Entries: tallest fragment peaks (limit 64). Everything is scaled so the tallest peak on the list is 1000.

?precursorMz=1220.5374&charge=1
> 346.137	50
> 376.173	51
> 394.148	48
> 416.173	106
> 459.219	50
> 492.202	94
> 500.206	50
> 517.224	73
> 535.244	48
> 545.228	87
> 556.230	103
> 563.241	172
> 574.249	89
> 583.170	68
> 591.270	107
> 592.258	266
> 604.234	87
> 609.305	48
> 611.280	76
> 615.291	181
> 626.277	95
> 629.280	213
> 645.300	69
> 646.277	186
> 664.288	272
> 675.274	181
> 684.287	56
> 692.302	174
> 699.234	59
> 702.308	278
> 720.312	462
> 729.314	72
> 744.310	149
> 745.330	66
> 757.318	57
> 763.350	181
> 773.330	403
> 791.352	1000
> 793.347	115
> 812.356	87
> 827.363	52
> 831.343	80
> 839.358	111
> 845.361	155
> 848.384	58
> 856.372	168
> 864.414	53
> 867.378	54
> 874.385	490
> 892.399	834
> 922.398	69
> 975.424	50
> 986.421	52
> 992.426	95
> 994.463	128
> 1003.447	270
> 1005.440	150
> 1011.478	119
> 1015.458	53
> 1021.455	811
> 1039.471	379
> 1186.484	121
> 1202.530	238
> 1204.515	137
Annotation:
m/z 629.280: y5
m/z 744.310: y6 +D
m/z 845.361: y7 +T
m/z 992.426: y8 +F
m/z 592.258: b5
m/z 720.312: b6 +Q
m/z 791.352: b7 +A
m/z 892.399: b8 +T
m/z 1039.471: b9 +F
m/z 611.280: y5-18
m/z 827.363: y7-18
m/z 574.249: b5-18
m/z 702.308: b6-18
m/z 773.330: b7-18
m/z 874.385: b8-18
m/z 1021.455: b9-18
m/z 763.350: a7
m/z 864.414: a8
m/z 1011.478: a9
m/z 1202.530: p-18
m/z 416.173: internal TDQA
m/z 492.202: internal FTDQ
Possible identities:
#1 EVFTDQATFY (99%)
Chemical formula: C57H77N11O19
Calculated mass: 1219.5397 Da
Mass error: -7.9 ppm
Matched intensity: 61%
Bonds covered: 8 of 9
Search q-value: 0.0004
Source protein: MAP kinase-interacting serine/threonine-protein kinase 1 (MKNK1, Q9BUB5)
Protein positions: 269-278
Protein's organism: Homo sapiens
Residues the ladder does not order: E1-V2

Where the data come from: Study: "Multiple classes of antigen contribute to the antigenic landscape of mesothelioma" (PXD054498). Sample species: Homo sapiens. The sample: material: pleural effusion cells; clinical group: epithelioid malignant pleural mesothelioma; extract: HLA class I peptides (W6/32 immunoprecipitation). The peptides were measured without protease digestion. Acquired on Bruker Daltonics timsTOF series.